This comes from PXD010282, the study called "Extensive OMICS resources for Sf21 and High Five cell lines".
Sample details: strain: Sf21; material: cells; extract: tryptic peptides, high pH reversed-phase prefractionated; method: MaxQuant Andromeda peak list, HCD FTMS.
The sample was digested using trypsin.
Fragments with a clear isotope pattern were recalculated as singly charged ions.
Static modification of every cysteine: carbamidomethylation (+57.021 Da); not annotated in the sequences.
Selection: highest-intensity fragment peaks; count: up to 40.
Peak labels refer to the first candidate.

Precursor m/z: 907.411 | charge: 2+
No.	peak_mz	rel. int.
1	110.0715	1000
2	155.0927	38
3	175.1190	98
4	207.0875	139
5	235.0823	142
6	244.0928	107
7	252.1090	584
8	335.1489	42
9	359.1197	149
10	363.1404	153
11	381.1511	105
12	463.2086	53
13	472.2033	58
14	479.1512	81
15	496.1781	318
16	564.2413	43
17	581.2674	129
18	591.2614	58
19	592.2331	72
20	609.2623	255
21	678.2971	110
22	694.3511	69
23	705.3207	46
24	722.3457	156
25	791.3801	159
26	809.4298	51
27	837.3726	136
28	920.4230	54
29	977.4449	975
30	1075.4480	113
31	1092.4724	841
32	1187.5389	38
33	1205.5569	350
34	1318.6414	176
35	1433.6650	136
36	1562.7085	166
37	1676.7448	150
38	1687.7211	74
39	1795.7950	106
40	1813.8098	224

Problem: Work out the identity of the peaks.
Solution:
y1 +R: 175.1190
y2 +C: 335.1489
y3 +Q: 463.2086
y4 +Q: 591.2614
y5 +S: 678.2971
y6 +L: 791.3801
y7 +E: 920.4230
y8 +G: 977.4449
y9 +N(deam): 1092.4724
y10 +L: 1205.5569
y11 +L: 1318.6414
y12 +D: 1433.6650
y13 +E: 1562.7085
y14 +N: 1676.7448
b2 +HN: 252.1090
b3 +E: 381.1511
b4 +D: 496.1781
b5 +L: 609.2623
b6 +L: 722.3457
b7 +N(deam): 837.3726
y9-NH3: 1075.4480
y10-H2O: 1187.5389
b2-NH3: 235.0823
b3-H2O: 363.1404
b4-NH3: 479.1512
b5-NH3: 592.2331
b6-NH3: 705.3207
a5: 581.2674
a6: 694.3511
precursor: 1813.8098
int. NE: 244.0928
int. NED: 359.1197
int. NEDL: 472.2033
H immonium: 110.0715

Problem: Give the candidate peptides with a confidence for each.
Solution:
* HNEDLLN(deam)GELSQQCR	secure, 99%